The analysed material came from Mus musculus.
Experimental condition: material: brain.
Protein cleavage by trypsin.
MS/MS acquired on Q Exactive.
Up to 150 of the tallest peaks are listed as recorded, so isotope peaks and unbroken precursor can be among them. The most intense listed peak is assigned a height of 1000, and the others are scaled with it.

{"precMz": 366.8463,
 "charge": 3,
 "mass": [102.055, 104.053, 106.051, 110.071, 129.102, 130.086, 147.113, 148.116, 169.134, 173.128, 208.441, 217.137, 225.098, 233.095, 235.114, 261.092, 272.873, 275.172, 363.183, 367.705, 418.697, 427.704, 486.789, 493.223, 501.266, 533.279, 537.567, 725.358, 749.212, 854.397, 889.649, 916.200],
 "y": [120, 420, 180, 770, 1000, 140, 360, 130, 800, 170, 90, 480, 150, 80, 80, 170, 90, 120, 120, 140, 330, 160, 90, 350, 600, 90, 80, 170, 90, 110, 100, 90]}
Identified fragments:
y1: 147.113
y2: 275.172
y4: 501.266
y6: 725.358
y6^2: 363.183
y7: 854.397
y7^2: 427.704
y8^2: 493.223
y1-H2O: 129.102
y1-NH3: 130.086
y7-H2O^2: 418.697
a2: 217.137
internal-SH: 225.098
internal-ME-CO: 233.095
internal-ME: 261.092
immonium E: 102.055
immonium M: 104.053
immonium H: 110.071
Matches:
- LMESHPEQK	0.99
Chemical formula: C46H75N13O16S
Calculated monoisotopic mass: 1097.5175 Da
Mass error: -0.4 ppm
Share of listed intensity explained: 72%
Cleavages seen: 6 of 8
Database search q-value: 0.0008
From protein: Spectrin beta chain, erythrocytic (Sptb, P15508)
Position in protein: 1013-1021
Taxon: Mus musculus
Specificity: one end was not made by the enzyme